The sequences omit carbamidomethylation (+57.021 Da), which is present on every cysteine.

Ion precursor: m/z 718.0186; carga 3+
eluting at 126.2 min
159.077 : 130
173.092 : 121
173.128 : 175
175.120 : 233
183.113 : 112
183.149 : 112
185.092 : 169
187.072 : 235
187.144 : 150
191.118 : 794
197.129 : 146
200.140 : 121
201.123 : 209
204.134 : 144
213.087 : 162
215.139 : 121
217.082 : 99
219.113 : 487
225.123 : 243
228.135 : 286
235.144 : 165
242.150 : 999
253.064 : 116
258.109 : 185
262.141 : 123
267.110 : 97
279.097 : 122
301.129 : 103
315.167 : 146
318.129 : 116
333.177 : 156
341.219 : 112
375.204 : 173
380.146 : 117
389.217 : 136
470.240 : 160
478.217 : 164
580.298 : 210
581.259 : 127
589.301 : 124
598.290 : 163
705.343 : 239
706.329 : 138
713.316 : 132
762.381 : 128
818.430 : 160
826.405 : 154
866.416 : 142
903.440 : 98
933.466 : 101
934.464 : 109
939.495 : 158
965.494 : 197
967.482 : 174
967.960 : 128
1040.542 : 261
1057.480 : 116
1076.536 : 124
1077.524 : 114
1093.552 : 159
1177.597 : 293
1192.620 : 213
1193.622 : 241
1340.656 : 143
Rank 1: FATTDYLYHTLLDQHEGK (firm, 99%)
Chemical formula: C98H142N24O31
Calculated mass: 2151.0273 Da
Precursor error: +3.1 ppm
Explained intensity: 36%
From protein: Endoribonuclease dcr-1 (dcr-1, P34529)
Protein positions: 1425-1442
Precursor neutral mass: 2151.034 Da
Fragment matches: 191.118 (a2), 204.134 (y2), 219.113 (b2), 315.167 (y3-H2O), 318.129 (int. TTD), 333.177 (y3), 380.146 (int. TDY), 470.240 (y4), 580.298 (y10-H2O^2), 581.259 (y5-NH3), 589.301 (y10^2), 598.290 (y5), 713.316 (y6), 826.405 (y7), 866.416 (y14^2), 939.495 (y8), 967.482 (y16^2), 1040.542 (y9), 1177.597 (y10), 1340.656 (y11)

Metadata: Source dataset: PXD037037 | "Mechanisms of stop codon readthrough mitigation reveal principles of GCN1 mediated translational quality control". The study's record names Caenorhabditis elegans and Homo sapiens. Protease for the digest: trypsin. The instrument was Q Exactive HF, and the fragmentation method was HCD.